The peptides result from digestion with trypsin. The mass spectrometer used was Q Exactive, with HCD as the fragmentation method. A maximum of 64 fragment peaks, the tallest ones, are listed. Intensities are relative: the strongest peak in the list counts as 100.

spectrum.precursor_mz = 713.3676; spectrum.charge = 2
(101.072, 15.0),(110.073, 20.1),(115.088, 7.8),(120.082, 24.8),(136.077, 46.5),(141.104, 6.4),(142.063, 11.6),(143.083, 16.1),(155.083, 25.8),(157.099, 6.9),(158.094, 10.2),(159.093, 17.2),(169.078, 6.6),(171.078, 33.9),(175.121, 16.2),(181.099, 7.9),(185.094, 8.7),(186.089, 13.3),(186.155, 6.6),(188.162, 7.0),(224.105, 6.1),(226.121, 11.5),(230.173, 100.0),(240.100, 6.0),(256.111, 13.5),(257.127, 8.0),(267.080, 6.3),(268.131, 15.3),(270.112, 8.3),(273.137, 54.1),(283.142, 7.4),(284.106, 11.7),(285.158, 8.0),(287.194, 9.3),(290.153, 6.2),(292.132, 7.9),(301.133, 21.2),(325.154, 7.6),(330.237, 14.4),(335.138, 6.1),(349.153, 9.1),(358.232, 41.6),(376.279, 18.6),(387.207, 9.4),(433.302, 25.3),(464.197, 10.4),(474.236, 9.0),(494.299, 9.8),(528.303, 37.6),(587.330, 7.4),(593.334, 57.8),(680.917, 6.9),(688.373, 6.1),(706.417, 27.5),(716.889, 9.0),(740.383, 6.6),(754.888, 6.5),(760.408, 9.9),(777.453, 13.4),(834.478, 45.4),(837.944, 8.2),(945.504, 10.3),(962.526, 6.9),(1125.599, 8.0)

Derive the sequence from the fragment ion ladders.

Precursor: m/z 713.3676; charge: 2+; neutral mass: 1424.721 Da.

Reading from the C-terminal end, the y series starts at water plus a proton (19.018):
y1 376.279: +357.261 = K(+229.16)
y2 433.302: +57.023 = G
y3 593.334: +160.032 = C(+57.02)
y4 706.417: +113.083 = L/I
y5 777.453: +71.036 = A
y6 834.478: +57.025 = G
y7 962.526: +128.048 = Q
y8 1125.599: +163.073 = Y
Intact peptide (MH+) less the final y ion: 300.13 = perhaps H + Y, or N + W (order unknown)

In the b series, reading runs from the N-terminus and begins at a proton (1.007):
b2 301.133: +300.126 = perhaps H + Y, or N + W (order unknown)
b3 464.197: +163.064 = Y

Reading, N- to C-terminus: <gap 300.126>YQGALC[+57.0215]GK[+229.1629] (unresolved stretches are given as masses). Mass does not tell L from I, so L stands for either.

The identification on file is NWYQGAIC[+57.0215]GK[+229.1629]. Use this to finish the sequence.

Gap 300.126 -> NW (300.122)
Whole peptide: calculated 1424.707 Da, measured 1424.721.

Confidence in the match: 0.99
Assigned peaks: 101.072 -> immonium Q; 136.077 -> immonium Y; 159.093 -> immonium W; 230.173 -> cleaved tag; 257.127 -> int(QGA); 273.137 -> a2; 284.106 -> b2-17; 301.133 -> b2; 349.153 -> int(YQG); 376.279 -> y1; 433.302 -> y2; 464.197 -> b3; 593.334 -> y3; 706.417 -> y4; 777.453 -> y5; 834.478 -> y6; 945.504 -> y7-17; 962.526 -> y7; 1125.599 -> y8